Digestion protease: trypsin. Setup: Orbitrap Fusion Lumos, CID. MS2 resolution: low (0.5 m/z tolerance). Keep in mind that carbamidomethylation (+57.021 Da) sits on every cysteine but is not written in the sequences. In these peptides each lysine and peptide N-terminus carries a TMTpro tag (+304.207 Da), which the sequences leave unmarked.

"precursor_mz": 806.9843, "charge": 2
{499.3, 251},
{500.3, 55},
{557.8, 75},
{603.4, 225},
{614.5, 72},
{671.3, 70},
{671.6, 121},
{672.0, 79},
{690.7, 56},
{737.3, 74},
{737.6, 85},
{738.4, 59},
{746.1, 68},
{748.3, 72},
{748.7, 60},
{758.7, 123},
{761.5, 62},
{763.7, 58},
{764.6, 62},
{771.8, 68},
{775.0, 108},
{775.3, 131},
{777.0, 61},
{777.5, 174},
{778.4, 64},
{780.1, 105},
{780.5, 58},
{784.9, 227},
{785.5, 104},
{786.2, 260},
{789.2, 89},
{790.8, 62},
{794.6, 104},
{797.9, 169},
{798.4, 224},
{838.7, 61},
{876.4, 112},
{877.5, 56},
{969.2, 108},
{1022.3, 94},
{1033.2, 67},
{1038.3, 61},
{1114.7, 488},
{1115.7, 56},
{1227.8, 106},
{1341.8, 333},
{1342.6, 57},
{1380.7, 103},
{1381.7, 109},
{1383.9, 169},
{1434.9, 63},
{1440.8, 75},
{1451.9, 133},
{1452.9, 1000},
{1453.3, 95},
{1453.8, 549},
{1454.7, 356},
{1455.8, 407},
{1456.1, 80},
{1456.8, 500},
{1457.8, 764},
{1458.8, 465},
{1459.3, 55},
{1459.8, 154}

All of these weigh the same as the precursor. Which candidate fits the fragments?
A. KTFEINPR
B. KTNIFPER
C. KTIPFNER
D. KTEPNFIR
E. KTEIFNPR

A (KTFEINPR). Matched b and y ions per candidate: 11 for A, 4 for B, 4 for C, 4 for D and 8 for E.

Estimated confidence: 0.95
Explained peaks:
499.3 → y4
500.3 → y4 M+1
557.8 → b4^2
671.6 → b6^2
737.6 → b1
775.3 → y6
797.9 → precursor-18^2
876.4 → y7
877.5 → y7 M+1
1114.7 → b4
1115.7 → b4 M+1
1227.8 → b5
1341.8 → b6